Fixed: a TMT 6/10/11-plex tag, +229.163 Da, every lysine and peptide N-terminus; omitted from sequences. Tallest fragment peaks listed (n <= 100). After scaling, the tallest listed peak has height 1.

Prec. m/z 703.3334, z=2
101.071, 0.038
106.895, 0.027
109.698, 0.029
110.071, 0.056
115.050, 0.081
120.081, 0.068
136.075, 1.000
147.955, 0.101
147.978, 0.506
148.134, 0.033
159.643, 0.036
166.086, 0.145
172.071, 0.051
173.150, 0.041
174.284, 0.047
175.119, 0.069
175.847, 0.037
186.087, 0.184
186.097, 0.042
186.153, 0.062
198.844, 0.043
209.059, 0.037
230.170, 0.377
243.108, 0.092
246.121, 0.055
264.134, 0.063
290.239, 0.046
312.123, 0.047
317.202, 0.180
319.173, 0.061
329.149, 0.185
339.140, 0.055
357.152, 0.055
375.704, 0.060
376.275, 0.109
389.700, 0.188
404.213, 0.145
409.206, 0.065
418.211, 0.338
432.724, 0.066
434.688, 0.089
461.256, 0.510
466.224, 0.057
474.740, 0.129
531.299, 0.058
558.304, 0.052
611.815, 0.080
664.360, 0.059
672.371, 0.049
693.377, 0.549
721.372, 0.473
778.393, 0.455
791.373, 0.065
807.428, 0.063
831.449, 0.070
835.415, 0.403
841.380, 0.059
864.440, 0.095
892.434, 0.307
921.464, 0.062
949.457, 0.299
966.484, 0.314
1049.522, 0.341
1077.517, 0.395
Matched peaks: y1 +F = 166.086 | y2 +Y = 329.149 | b1 +S = 317.202 | b3 +SG = 461.256 | b4 +P = 558.304 | b5 +Y = 721.372 | b6 +G = 778.393 | b7 +G = 835.415 | b8 +G = 892.434 | b9 +G = 949.457 | b10 +Q = 1077.517 | a5 = 693.377 | a8 = 864.440 | a9 = 921.464 | a10 = 1049.522 | internal-GG = 115.050 | internal-GGG = 172.071 | internal-GQ = 186.087 | internal-GGQ = 243.108 | immonium Q = 101.071 | immonium F = 120.081 | immonium Y = 136.075 | whole tag = 230.170
Candidate peptides:
1. SSGPYGGGGQYF	very high, 99%
Modifications: only the fixed ones; Chemical formula: C61[13C]4H89N14[15N]O20; Theoretical neutral mass: 1404.6513 Da; Matched intensity: 64%; Bonds covered: 10 of 11; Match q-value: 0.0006; Measured neutral mass: 1404.652 Da; Specificity: one end was not made by the enzyme

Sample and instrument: Sampled organism(s): Canis lupus familiaris. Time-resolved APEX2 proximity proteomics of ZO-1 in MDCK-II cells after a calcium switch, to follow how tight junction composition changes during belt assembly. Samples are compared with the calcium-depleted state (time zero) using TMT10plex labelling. Sample details: strain: MDCK-II. Enzyme: trypsin. Spectra were acquired on Orbitrap Fusion Lumos.